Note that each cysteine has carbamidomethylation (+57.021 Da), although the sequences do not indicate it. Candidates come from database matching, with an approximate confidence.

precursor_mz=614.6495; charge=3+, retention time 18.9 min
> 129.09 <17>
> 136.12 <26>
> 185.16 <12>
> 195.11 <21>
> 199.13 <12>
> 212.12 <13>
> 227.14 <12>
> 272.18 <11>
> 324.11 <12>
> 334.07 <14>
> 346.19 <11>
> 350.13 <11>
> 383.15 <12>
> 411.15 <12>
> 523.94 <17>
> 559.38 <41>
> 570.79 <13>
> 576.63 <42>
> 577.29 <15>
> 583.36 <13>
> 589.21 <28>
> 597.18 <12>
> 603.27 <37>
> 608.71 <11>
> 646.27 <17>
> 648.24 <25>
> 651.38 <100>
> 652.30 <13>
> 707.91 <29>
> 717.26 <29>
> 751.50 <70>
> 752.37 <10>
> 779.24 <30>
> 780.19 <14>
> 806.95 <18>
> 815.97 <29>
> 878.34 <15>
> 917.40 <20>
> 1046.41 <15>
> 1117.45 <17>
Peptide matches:
#1 NPESLALAESIKNEGNR [firm]
Monoisotopic mass: 1840.9279 Da
Precursor mass error: -0.7 ppm
Backbone bonds with an ion: 11 of 16
Protein: LD24721p (Sgt, Q9VJD4)
Protein positions: 109-125
Annotation: b2 (212.12), b3-NH3 (324.11), y3 (346.19), b4-NH3 or y11+++ (411.15), y9++ (523.94), y10++ (559.38), y16+++ (576.63), y5 (589.21), prec-H2O+++ (608.71), y12++ (651.38), y13++ (707.91), y6 (717.26), y14++ (751.50), y15-H2O++ (806.95), y15++ (815.97), y8 (917.40), y9 (1046.41), y10 (1117.45)

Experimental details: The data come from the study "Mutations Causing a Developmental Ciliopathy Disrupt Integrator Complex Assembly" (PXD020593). Species listed for the study: Drosophila melanogaster and Homo sapiens. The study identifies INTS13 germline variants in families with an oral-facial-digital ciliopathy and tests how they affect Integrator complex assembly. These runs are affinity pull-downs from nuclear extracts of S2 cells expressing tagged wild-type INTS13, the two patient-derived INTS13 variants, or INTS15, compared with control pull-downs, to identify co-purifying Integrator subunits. Experimental condition: strain: S2. The protein sample was treated with trypsin for digestion. Note that the instrument was Orbitrap Fusion. Fragment masses are of low resolution, good to about 0.5 m/z.